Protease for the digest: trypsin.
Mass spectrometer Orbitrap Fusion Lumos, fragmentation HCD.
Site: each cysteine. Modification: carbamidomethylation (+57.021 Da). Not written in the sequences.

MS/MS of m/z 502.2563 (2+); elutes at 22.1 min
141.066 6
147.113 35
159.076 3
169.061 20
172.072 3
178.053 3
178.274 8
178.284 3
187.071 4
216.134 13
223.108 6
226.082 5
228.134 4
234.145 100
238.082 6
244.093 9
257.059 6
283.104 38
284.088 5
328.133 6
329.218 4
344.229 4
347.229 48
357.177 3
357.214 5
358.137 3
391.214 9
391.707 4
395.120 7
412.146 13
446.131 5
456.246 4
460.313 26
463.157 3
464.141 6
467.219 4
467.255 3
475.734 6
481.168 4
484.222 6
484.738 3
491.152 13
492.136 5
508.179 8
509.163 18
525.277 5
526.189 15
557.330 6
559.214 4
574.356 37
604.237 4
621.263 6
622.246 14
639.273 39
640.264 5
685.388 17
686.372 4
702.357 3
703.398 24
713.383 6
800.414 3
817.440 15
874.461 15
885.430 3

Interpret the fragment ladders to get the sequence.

Precursor m/z 502.2563 at 2+ works out to 1002.498 Da neutral mass.

y series from the C-terminal end, starting value H2O + H+ (19.018):
y1 147.113: +128.095 = K
y2 234.145: +87.032 = S
y3 347.229: +113.084 = L/I
y4 460.313: +113.084 = L/I
y5 574.356: +114.043 = N
y6 703.398: +129.042 = E
y7 817.440: +114.042 = N
y8 874.461: +57.021 = G
Last y ion to whole peptide (MH+): 129.04 = E

The peptide comes out as EGNENLLSK, calculated mass 1002.498 Da. The mass differences alone cannot distinguish L from I.

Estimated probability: 0.99
Ion assignments:
147.113	y_1
159.076	a_2
169.061	b_2-H2O
172.072	int(GN)
187.071	b_2
216.134	y_2-H2O
226.082	int(NE-H2O)
228.134	int(NL)
234.145	y_2
244.093	int(NE)
283.104	b_3-H2O
284.088	b_3-NH3
329.218	y_3-H2O
347.229	y_3
357.177	int(ENL)
358.137	int(NEN)
412.146	b_4-H2O
460.313	y_4
526.189	b_5-H2O
557.330	y_5-NH3
574.356	y_5
639.273	b_6-H2O
640.264	b_6-NH3
685.388	y_6-H2O
686.372	y_6-NH3
703.398	y_6
800.414	y_7-NH3
817.440	y_7
874.461	y_8